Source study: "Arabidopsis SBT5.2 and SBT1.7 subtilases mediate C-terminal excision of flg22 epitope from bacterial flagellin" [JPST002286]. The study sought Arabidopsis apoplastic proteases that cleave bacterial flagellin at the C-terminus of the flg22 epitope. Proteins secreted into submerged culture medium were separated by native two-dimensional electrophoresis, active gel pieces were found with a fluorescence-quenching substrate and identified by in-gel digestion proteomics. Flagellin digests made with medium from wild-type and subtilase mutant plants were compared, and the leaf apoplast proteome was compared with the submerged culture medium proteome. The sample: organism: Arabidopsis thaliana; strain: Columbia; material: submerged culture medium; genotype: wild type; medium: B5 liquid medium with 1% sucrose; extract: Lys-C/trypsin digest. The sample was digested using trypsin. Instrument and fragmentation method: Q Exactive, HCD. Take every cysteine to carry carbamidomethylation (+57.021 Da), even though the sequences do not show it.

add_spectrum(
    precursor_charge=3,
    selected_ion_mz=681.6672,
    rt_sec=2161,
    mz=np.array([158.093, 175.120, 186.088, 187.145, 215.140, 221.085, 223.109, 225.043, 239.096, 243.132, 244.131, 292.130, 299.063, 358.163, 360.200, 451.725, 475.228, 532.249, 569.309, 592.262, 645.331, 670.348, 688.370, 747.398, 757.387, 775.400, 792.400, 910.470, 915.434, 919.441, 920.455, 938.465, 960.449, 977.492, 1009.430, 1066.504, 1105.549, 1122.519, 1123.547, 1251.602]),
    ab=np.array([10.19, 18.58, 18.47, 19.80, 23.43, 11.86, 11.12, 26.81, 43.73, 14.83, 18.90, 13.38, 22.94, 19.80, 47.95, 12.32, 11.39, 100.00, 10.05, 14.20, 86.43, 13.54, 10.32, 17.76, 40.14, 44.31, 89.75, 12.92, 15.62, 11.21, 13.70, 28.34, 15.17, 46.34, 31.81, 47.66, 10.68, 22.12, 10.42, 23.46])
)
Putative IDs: {"ERTISTSYQGQFLGDANR": 0.99}
Modifications: none; Elemental formula: C86H135N27O31; Precursor error: -1.0 ppm; Matched intensity: 75%; Cleavages seen: 11 of 17; Measured neutral mass: 2041.980 Da
Fragment annotation:
532.25	y5
792.40	y7
645.33	y6
360.20	y3
1066.50	b9
977.49	y9
775.40	b7
757.39	b7-H2O
938.47	b8
1251.60	b11
215.14	int TI
187.15	int TI-CO
175.12	y1
186.09	int QG
747.40	a7
960.45	y9-NH3
920.46	y8
670.35	b6-H2O
292.13	int YQ
910.47	a8
451.73	y8-H2O^2
475.23	y4
1105.55	y10
1123.55	b10
688.37	b6
158.09	y1-NH3
569.31	b5-H2O